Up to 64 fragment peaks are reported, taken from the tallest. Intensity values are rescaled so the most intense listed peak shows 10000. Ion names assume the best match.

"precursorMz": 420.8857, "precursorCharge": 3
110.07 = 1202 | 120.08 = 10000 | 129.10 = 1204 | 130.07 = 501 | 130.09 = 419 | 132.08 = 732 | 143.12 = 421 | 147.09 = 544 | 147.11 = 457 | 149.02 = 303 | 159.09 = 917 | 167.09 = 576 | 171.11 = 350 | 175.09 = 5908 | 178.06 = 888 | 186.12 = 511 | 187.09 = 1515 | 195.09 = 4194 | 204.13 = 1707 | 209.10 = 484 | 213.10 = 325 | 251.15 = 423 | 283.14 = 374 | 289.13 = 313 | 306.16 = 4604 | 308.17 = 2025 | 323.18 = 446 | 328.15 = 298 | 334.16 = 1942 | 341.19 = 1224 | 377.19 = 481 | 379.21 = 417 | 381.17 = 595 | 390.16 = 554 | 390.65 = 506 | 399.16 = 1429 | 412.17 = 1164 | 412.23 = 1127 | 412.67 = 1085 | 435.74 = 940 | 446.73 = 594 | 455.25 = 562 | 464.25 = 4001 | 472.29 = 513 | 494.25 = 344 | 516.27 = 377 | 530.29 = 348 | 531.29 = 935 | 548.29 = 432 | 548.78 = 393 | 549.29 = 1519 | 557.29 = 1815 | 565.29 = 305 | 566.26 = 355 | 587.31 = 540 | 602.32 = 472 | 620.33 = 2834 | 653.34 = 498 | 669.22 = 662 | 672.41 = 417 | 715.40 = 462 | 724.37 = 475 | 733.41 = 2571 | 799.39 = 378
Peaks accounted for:
147.11  y1+
204.13  y2+
341.19  y3+
412.23  y4+
549.29  y5+
620.33  y6+
733.41  y7+
435.74  y8++
464.25  y9++
557.29  y10++
334.16  b2+
129.10  y1-H2O+
130.09  y1-NH3+
186.12  y2-H2O+
323.18  y3-H2O+
548.78  y10-NH3++
306.16  a2+
167.09  int. GH-CO
195.09  int. GH
209.10  int. AH
251.15  int. HL
308.17  int. GHL
379.21  int. GHLA
381.17  int. WGH
494.25  int. WGHL
110.07  Imm-H
120.08  Imm-F
159.09  Imm-W
Peptide: FWGHLAHAHGK - 99%
PTMs: none
Elemental formula: C60H81N19O12
Theoretical neutral mass: 1259.6312 Da
Protein: Carbohydrate sulfotransferase 15 (CHST15, Q7LFX5)
Protein positions: 236-246
Species: Homo sapiens
Observed mass: 1259.635 Da
Order taken from the database: none

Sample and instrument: Organism of origin: Homo sapiens. The method of fragmentation was HCD.